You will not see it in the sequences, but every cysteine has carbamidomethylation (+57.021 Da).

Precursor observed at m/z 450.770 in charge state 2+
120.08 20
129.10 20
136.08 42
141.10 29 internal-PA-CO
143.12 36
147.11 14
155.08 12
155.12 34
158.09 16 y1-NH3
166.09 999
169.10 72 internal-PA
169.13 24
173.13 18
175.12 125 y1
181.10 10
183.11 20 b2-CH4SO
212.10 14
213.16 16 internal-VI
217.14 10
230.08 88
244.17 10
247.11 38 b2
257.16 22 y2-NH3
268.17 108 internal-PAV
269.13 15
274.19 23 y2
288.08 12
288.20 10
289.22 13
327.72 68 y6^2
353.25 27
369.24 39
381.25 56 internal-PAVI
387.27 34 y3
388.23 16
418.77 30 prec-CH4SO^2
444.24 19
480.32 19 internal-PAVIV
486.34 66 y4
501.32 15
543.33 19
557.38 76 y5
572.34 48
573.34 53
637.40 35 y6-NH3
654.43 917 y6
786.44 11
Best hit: VM(+15.99)PAVIVR
Confidence in the match: 99%
Alternative assignments: none found
Modifications: oxidation on M2; Theoretical neutral mass: 899.5263 Da; Explained intensity: 52%; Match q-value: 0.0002; From protein: 60S ribosomal protein L23 (LOC101263520, K4CUW3); Residues: 76-83; Measured neutral mass: 899.525 Da; Residues the ladder does not order: V1-M2

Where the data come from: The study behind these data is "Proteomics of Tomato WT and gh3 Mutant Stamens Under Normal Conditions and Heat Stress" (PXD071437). The biological material was derived from Solanum lycopersicum. Sample conditions: strain: Micro-Tom; material: stamens from 10 mm floral buds. Digested with trypsin. Mass spectrometer used: Q Exactive.